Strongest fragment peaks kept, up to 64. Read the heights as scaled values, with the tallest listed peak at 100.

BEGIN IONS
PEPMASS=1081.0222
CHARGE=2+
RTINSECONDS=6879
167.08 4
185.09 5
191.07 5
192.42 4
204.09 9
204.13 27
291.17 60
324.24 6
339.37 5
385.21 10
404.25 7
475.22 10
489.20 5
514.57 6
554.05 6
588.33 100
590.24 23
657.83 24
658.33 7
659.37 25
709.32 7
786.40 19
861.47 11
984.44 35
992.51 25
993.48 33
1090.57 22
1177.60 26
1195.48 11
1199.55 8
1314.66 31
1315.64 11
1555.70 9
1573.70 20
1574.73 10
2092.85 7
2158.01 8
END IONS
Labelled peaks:
204.13 → y2 +GK
291.17 → y3 +S
404.25 → y4 +L
588.33 → y6 +PS
659.37 → y7 +A
861.47 → y9 +TT
1090.57 → y12 +GAT
1177.60 → y13 +S
1314.66 → y14 +H
657.83 → y14^2
786.40 → y17^2 +SGI
475.22 → b4
590.24 → b5 +D
984.44 → b9
1573.70 → b16
1555.70 → b16-H2O
167.08 → int PS-H2O
185.09 → int PS
385.21 → int PSLS
Possible identities:
  [Gln->pyro-Glu]-QSYLDSGIHSGATTTAPSLSGK: 99%
Molecular formula: C92H145N25O35; Theoretical neutral mass: 2160.0335 Da; Mass error: -1.7 ppm; Cleavages seen: 11 of 21; From protein: Catenin beta-1 (CTNNB1, P35222); Species: Homo sapiens

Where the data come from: The sample originates from Homo sapiens. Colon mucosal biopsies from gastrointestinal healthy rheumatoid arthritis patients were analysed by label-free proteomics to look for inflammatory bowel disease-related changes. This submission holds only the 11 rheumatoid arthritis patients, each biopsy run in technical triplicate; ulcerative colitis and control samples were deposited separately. Sample details: material: colon mucosa biopsy; clinical group: rheumatoid arthritis, gastrointestinal healthy; method: label-free LC-MS/MS, Q Exactive Plus, positive DDA. Which fragmentation method? HCD.